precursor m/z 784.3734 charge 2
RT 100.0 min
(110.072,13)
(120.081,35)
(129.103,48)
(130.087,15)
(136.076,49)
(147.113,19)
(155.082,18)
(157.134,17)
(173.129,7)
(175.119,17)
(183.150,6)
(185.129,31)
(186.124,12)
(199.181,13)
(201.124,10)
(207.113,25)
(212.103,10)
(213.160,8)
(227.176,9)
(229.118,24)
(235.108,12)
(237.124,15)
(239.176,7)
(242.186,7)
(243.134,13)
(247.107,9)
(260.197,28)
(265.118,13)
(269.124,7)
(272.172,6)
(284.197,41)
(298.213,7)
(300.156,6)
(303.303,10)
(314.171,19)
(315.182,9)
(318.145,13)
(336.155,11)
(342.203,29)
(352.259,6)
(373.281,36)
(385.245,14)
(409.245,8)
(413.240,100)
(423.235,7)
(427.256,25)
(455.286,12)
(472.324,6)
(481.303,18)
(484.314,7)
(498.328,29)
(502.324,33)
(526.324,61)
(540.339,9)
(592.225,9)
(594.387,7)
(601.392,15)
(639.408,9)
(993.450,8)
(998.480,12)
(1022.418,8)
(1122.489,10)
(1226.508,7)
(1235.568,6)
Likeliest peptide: AYTYAPSYEDFIK
Chance of being right: 90%
Modified residues: none
Calculated mass: 1566.7242 Da
Precursor error: +5.1 ppm
Cleavages seen: 5 of 12
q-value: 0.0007
Organism: Mus musculus
Precursor neutral mass: 1566.732 Da
Residues whose order the peaks leave open: A1-Y2, Y4-A5, P6-F11
Fragment annotation: 147.11 = y1 | 260.20 = y2 | 998.48 = y8 | 235.11 = b2 | 336.16 = b3 | 129.10 = y1-18 | 130.09 = y1-17 | 242.19 = y2-18 | 318.15 = b3-18 | 207.11 = a2 | 120.08 = imm F | 136.08 = imm Y

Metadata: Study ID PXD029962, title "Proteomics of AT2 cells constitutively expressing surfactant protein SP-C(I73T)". The analysed material came from Mus musculus. The peptides come from proteins digested with trypsin. Which instrument and fragmentation? Q Exactive HF and HCD.